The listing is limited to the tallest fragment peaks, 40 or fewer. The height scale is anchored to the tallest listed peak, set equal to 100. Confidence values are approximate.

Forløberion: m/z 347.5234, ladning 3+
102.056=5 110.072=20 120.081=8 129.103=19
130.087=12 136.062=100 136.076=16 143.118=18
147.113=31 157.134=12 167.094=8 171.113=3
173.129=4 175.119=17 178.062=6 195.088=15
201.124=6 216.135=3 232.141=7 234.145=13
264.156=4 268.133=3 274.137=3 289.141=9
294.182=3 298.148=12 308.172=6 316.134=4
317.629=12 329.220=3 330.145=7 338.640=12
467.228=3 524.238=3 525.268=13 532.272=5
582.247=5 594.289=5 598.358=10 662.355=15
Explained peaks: 110.072 = H immonium, 129.103 = y1-H2O, 130.087 = y1-NH3, 147.113 = y1, 157.134 = a2, 216.135 = y2-H2O, 234.145 = y2, 308.172 = int(LGH), 316.134 = int(PAM[Oxidation]), 329.220 = y3-H2O, 598.358 = y6-CH4SO, 662.355 = y6
Best hit: ALGHPAM[Oxidation]LSK [high, 90%]
Calculated mass: 1039.5485 Da; Intensity explained: 32%; Cleavages seen: 3 of 9; Precursor neutral mass: 1039.548 Da; Residues whose order the peaks leave open: A1-H4, P5-L8

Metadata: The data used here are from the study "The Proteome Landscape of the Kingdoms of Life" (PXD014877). Experimental condition: organism: Gallus gallus; fraction: high-pH fraction 7. Enzymatic digestion was performed using trypsin. Measured on Q Exactive (HCD).